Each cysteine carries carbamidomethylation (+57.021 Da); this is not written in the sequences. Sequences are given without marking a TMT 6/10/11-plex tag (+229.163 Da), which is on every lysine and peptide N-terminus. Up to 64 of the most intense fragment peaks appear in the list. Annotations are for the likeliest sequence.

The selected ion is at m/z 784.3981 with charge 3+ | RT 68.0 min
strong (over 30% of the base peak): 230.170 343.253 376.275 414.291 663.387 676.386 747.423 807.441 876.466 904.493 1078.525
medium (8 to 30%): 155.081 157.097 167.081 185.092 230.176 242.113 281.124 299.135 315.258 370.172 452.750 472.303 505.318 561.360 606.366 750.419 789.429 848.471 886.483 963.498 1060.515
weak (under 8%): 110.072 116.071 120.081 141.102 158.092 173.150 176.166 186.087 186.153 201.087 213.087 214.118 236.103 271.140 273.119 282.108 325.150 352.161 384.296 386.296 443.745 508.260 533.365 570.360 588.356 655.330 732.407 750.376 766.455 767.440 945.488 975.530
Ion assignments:
120.081	imm. F
155.081	int PG
157.097	int PS-CO
158.092	int NA-CO
167.081	int PS-H2O
185.092	int PS
186.087	int NA
201.087	int AE
213.087	int DP
230.170	cleaved tag
242.113	int PGS
273.119	int SNA
281.124	int PSN-H2O
299.135	int PSN
315.258	a1
343.253	b1
370.172	int PSNA
376.275	y1
386.296	a2
414.291	b2
443.745	y7-H2O^2
452.750	y7^2
505.318	y2
533.365	a3
561.360	b3
588.356	y3-H2O
606.366	y3
663.387	y4
676.386	b4
732.407	y5-H2O
747.423	b5
750.419	y5
789.429	y6-H2O
807.441	y6
848.471	a6
876.466	b6
886.483	y7-H2O
904.493	y7
945.488	b7-H2O
963.498	b7
975.530	y8
1060.515	b8-H2O
1078.525	b8
Rank 1: IAFDAESDPSNAPGSGTEK
Reliability: very high, 99%
Competing matches: none in contention
PTMs: only the fixed ones
Theoretical neutral mass: 2350.1694 Da
Precursor error: +1.3 ppm
Bond coverage: 16 of 18
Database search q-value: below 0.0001
From protein: Engulfment and cell motility protein 2 (ELMO2, Q96JJ3)
Position in protein: 322-340
Neutral mass: 2350.172 Da

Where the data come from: The sample was prepared from Homo sapiens. Sample conditions: run type: fraction series; material: cells; fraction: 3. Protease used: trypsin. Data were collected with HCD fragmentation on Q Exactive HF.